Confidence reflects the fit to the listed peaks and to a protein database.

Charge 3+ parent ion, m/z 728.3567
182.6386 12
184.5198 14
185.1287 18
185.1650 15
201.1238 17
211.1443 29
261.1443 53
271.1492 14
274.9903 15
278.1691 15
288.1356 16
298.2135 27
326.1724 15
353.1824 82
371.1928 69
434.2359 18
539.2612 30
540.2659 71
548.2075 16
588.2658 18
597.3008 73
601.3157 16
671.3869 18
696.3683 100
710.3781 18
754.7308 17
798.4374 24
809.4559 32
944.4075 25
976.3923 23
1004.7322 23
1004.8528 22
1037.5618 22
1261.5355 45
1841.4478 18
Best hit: DTTPLM[+15.9949]ADDVADLIVYATSR (confidence 90%)
Modifications: oxidation on M6 | Molecular formula: C93H151N23O35S | Calculated monoisotopic mass: 2182.0464 Da | Share of listed intensity explained: 30% | Bond coverage: 7 of 19 | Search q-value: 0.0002 | Residues the ladder does not order: D1-D9, V10-A11, A17-R20
Assigned peaks:
434.2359: y4
597.3008: y5
696.3683: y6
809.4559: y7
976.3923: b9
1037.5618: y9
1261.5355: b12

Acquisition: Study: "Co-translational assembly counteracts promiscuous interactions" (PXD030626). Sample origin: Saccharomyces cerevisiae. Recorded for this sample: material: affinity pull-down eluate. Digestion enzyme: trypsin. Tandem mass spectra were obtained on Orbitrap Fusion Lumos. These are deconvoluted peaks, so an ion of higher charge, the precursor included, can appear at its 1+ m/z.